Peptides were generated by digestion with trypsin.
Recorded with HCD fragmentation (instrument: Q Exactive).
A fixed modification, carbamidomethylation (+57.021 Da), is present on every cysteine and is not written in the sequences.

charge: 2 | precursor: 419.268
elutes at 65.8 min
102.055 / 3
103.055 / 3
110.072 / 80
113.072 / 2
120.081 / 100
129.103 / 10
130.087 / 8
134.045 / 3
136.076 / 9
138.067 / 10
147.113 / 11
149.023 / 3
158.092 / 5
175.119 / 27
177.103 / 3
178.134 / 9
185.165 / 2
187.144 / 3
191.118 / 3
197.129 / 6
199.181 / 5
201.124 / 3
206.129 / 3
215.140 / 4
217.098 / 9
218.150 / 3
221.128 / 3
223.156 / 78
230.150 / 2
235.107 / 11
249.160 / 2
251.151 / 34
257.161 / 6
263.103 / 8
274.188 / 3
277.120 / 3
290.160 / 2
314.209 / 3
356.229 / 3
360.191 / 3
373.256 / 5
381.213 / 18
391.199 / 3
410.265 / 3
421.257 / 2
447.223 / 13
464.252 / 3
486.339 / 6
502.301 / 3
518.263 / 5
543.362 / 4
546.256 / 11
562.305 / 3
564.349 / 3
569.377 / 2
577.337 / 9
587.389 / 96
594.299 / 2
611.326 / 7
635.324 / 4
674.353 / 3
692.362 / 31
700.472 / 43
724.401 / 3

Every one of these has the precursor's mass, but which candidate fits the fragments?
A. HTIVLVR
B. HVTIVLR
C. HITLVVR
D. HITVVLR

HITLVVR, listed as C. Matched b and y ions by option: 5 for A, 2 for B, 8 for C and 5 for D.

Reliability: near certain
Peak annotations: y5 at 587.389, H immonium at 110.072, a2 at 223.156, y6 at 700.472, b2 at 251.151, y1 at 175.119, y4 at 486.339, y2-17 at 257.161, int IT-18 at 197.129, y3 at 373.256, y1-17 at 158.092, int IT at 215.140, y3-17 at 356.229, int IT-28 at 187.144, parent-18^2+ at 410.265, y2 at 274.188, int TLV at 314.209, b5 at 564.349, y5-18 at 569.377